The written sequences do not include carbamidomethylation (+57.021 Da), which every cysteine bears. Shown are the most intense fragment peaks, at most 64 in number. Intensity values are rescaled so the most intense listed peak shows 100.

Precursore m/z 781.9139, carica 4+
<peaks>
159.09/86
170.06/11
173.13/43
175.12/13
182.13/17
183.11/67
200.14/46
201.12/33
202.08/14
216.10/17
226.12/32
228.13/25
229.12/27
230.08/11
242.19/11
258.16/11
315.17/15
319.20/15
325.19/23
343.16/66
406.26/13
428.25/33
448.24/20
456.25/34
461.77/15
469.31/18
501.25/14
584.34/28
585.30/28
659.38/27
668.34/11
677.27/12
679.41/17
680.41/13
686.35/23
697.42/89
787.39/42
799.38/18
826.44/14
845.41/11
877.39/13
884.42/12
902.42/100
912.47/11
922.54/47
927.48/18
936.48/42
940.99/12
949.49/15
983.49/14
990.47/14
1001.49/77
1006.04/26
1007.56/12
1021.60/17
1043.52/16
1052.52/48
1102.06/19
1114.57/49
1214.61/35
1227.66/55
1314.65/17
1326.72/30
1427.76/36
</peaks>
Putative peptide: LDNIKIPQVTMGYSHTVLLVDTTHEATK
P(correct): 0.99
Modified residues: none
Elemental formula: C138H226N36O44S
Precursor mass error: -0.3 ppm
Bonds covered: 21 of 27
From protein: CG9135 protein (Dmel\CG9135, Q9VMI5)
Position in protein: 447-474
Protein's organism: Drosophila melanogaster
Observed mass: 3123.626 Da
Order not shown by the fragments: L1-D2, P7-Q8, G12-Y13, S14-H15, A26-K28
Ion assignments:
ion	m/z
internal NI-CO	200.14
a2	201.12
internal DN-CO	202.08
internal PQ	226.12
internal NI	228.13
b2	229.12
internal DN	230.08
internal IK	242.19
a3	315.17
y3	319.20
internal PQV	325.19
b3	343.16
a4	428.25
y4	448.24
b4	456.25
b8^2+	461.77
internal NIKI	469.31
y9^2+	501.25
b5	584.34
y5	585.30
y18^3+	668.34
b6-H2O	679.41
y6	686.35
b6	697.42
y7	787.39
y15^2+	826.44
y8-H2O	884.42
y8	902.42
b8	922.54
y17-H2O^2+	927.48
y17^2+	936.48
b17-NH3^2+	940.99
b17^2+	949.49
y9	1001.49
b18^2+	1006.04
b9	1021.60
y19-H2O^2+	1043.52
y19^2+	1052.52
y20^2+	1102.06
y10	1114.57
y22^2+	1214.61
y11	1227.66
y12	1326.72
y13	1427.76

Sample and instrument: Sample origin: Drosophila melanogaster. Protease used: trypsin. The spectra come from Orbitrap Eclipse, and fragmentation was by HCD.